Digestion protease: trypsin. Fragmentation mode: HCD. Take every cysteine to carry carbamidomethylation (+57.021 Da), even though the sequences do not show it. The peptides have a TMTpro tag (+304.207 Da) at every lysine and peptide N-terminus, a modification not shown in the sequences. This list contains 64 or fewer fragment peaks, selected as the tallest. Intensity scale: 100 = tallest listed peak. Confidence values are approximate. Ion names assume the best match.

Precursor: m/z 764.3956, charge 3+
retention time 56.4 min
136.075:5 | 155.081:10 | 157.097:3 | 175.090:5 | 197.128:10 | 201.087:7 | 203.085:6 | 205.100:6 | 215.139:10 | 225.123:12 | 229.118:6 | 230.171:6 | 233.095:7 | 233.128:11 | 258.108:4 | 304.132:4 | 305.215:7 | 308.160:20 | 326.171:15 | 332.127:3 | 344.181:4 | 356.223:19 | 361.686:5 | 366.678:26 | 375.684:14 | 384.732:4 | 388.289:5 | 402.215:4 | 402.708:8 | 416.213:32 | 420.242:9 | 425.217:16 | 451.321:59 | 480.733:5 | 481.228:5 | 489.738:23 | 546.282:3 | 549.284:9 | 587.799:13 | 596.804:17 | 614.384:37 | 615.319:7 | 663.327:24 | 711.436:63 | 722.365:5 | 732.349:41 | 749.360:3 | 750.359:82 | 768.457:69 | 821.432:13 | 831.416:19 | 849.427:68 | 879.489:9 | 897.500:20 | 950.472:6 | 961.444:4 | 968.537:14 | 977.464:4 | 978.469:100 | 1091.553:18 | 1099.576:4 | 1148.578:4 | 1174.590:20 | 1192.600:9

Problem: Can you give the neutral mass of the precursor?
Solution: The value is 2290.165 Da, the product of (m/z − 1.00728) and 3.

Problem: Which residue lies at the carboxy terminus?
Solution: Lysine (K).

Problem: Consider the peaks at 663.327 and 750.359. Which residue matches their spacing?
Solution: Measured gap 87.032 versus residue mass 87.032: a match to serine (S).

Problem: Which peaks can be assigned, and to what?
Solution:
451.32,y1
614.38,y2
711.44,y3
356.22,y3²⁺
768.46,y4
384.73,y4²⁺
897.50,y5
968.54,y6
1099.58,y7
420.24,b1
549.28,b2
663.33,b3
750.36,b4
849.43,b5
978.47,b6
1091.55,b7
1192.60,b8
879.49,y5-H2O
732.35,b4-H2O
831.42,b5-H2O
961.44,b6-NH3
1174.59,b8-H2O
722.37,a4
821.43,a5
950.47,a6
155.08,internal-GP
175.09,internal-MA-CO
197.13,internal-LT-H2O
201.09,internal-AE
203.09,internal-MA
205.10,internal-TM-CO
215.14,internal-LT
229.12,internal-VE
233.10,internal-TM
258.11,internal-AEG
304.13,internal-TMA
326.17,internal-ELT-H2O
332.13,internal-MAE
344.18,internal-ELT
136.08,Y immonium
305.22,tag ion

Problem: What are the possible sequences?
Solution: DENSVELTMAEGPYK
Confidence: 99%
Alternatives: none

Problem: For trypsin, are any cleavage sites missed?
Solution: No site was missed.

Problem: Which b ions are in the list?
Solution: b1, b2, b3, b4, b5, b6, b7 and b8.

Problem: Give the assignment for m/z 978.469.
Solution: The ion observed at m/z 978.469 is b6. It represents the first 6 residues (DENSVE), charge 1+.